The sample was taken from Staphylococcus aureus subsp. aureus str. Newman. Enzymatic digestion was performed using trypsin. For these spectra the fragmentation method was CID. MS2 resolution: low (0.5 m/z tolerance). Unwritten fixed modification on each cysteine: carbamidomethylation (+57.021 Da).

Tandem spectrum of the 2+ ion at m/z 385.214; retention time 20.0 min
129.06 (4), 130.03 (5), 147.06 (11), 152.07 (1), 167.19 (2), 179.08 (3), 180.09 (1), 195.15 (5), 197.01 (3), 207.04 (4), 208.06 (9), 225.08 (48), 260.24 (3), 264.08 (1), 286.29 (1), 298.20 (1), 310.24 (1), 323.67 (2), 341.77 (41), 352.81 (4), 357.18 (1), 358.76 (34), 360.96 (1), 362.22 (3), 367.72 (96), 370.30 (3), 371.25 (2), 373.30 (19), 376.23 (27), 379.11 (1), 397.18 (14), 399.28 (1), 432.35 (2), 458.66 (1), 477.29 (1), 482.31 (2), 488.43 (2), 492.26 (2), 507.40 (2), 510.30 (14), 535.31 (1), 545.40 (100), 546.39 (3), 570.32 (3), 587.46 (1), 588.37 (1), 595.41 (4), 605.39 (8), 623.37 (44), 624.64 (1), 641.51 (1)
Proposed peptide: SHGDLIK 99%
Modifications: none | Formula: C33H56N10O11 | Matched intensity: 66% | Backbone bonds with an ion: 6 of 6 | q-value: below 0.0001 | Source protein: 5-methyltetrahydropteroyltriglutamate--homocysteine methyltransferase (metE, A6QE38) | Neutral mass: 768.413 Da | Residues whose order the peaks leave open: none
Annotation: 545.40 is y5 | 225.08 is b2 | 623.37 is b6 | 341.77 is y6 2+ | 376.23 is precursor-H2O 2+ | 373.30 is y3 | 510.30 is b5 | 397.18 is b4 | 147.06 is y1 | 208.06 is b2-NH3 | 605.39 is b6-H2O | 130.03 is y1-NH3 | 595.41 is a6 | 207.04 is b2-H2O | 129.06 is y1-H2O | 260.24 is y2 | 546.39 is y5 M+1 | 488.43 is y4